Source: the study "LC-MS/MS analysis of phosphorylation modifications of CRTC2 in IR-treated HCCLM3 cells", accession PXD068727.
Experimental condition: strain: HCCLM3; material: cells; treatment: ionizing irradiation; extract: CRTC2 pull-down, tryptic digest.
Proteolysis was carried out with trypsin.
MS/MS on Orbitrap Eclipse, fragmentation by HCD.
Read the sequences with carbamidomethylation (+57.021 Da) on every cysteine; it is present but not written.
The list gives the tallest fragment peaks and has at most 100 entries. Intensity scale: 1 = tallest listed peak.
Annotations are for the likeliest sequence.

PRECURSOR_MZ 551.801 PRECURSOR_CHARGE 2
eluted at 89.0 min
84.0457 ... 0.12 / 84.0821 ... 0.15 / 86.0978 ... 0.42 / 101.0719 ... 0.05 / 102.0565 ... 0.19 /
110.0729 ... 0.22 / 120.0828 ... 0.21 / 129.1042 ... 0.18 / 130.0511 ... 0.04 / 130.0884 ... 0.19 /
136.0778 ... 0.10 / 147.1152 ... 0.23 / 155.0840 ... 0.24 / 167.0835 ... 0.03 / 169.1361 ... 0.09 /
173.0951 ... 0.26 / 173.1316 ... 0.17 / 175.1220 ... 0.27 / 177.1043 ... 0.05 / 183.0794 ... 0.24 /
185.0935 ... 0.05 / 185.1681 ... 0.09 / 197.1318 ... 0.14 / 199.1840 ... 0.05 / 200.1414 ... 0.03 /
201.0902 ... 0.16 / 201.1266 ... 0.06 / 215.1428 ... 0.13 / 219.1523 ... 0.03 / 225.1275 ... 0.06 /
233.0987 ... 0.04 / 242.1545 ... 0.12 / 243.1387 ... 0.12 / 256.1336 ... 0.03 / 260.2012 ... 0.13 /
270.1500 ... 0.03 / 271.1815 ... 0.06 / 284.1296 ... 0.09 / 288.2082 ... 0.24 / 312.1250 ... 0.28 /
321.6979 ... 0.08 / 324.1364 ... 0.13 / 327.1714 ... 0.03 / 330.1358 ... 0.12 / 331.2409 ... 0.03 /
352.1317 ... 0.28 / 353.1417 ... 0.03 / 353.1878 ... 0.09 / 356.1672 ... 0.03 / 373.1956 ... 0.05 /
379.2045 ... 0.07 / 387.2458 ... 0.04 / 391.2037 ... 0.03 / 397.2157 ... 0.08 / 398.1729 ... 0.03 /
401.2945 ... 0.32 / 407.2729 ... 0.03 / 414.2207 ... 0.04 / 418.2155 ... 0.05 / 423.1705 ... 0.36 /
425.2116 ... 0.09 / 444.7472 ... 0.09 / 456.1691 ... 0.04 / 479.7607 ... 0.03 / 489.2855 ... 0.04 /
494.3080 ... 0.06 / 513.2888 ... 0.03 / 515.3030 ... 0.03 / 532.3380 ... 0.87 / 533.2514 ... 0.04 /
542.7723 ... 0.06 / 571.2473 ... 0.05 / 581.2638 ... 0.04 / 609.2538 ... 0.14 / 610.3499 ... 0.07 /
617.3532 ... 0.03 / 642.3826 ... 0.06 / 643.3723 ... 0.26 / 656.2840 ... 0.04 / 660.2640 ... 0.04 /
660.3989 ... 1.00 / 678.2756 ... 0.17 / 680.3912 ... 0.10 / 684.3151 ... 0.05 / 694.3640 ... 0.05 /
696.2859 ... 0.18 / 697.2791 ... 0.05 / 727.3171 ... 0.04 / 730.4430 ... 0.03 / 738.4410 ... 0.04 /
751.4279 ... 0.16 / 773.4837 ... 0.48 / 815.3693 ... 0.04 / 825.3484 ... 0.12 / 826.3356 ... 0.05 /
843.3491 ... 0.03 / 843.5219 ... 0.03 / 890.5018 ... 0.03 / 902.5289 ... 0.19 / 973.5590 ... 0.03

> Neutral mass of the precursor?
1101.587 Da [(m/z − 1.00728) × 2].

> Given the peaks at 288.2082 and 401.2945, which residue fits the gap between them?
The gap equals 113.0863 and corresponds to leucine or isoleucine (L/I), which has a residue mass of 113.0841.

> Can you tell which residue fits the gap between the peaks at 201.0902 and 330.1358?
Measured gap 129.0456 versus residue mass 129.0426: a match to glutamate (E).

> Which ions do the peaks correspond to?
| m/z | ion |
|---|---|
| 84.0457 | imm E-H2O |
| 86.0978 | imm L/I |
| 101.0719 | imm Q |
| 102.0565 | a1 |
| 173.0951 | a2 |
| 175.1220 | y1 |
| 183.0794 | b2-H2O |
| 201.0902 | b2 |
| 215.1428 | internal EL-CO |
| 225.1275 | internal EL-H2O |
| 242.1545 | internal LQ |
| 243.1387 | internal EL |
| 271.1815 | y2-NH3 |
| 288.2082 | y2 |
| 312.1250 | b3-H2O |
| 330.1358 | b3 |
| 373.1956 | internal LQM |
| 387.2458 | y6²⁺ |
| 401.2945 | y3 |
| 425.2116 | b4-H2O |
| 532.3380 | y4 |
| 643.3723 | y5-NH3 |
| 660.3989 | y5 |
| 684.3151 | b6-H2O |
| 773.4837 | y6 |
| 902.5289 | y7 |
| 973.5590 | y8 |

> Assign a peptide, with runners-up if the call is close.
EAELQMLLR
Confidence: firm, 99%

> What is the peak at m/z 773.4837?
The signal at m/z 773.4837 corresponds to y6, namely the last 6 residues (LQMLLR), charge 1+.